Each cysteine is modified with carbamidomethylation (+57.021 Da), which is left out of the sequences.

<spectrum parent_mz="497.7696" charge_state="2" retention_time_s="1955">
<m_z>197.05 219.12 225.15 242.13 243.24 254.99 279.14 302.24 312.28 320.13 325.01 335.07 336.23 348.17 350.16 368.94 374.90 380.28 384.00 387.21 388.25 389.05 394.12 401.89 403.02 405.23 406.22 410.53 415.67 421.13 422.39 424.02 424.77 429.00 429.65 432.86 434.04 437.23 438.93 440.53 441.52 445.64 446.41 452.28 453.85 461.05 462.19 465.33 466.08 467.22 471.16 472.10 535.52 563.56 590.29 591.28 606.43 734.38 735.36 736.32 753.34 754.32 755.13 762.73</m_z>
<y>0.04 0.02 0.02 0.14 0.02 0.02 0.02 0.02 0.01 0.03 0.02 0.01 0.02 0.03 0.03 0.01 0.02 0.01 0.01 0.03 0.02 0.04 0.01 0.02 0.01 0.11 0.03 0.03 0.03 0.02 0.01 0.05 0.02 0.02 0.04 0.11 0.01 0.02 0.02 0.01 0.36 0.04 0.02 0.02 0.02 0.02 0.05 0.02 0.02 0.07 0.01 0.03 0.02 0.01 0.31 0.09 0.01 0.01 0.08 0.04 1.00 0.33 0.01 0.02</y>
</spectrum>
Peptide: LKYTNRAE
Reliability: 0.99
Also possible: n/a
Formula: C43H71N13O14; Calculated mass: 993.5243 Da; Cleavages seen: 4 of 7; Source protein: Tryptophan synthase (trp2, O13831); Measured neutral mass: 993.525 Da; Stretches of unproven order: T4-R6, A7-E8
What each peak is: 753.34: y6, 441.52: y7^2, 754.32: y6 13C, 590.29: y5, 242.13: b2, 405.23: b3, 591.28: y5 13C, 735.36: y6-18, 406.22: b3 13C, 472.10: y4-17, 387.21: b3-18, 219.12: y2, 225.15: b2-17

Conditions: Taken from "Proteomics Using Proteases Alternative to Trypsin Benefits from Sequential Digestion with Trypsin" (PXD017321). Organism: Schizosaccharomyces pombe OY26. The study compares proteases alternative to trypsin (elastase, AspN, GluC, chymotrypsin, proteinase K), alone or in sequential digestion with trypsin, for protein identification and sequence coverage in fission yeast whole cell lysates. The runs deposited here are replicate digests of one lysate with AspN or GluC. Digestion enzyme: Glu-C. Precursors were fragmented using CID; instrument: LTQ Orbitrap Elite. Fragments were measured at unit resolution, so match them within 0.5 m/z.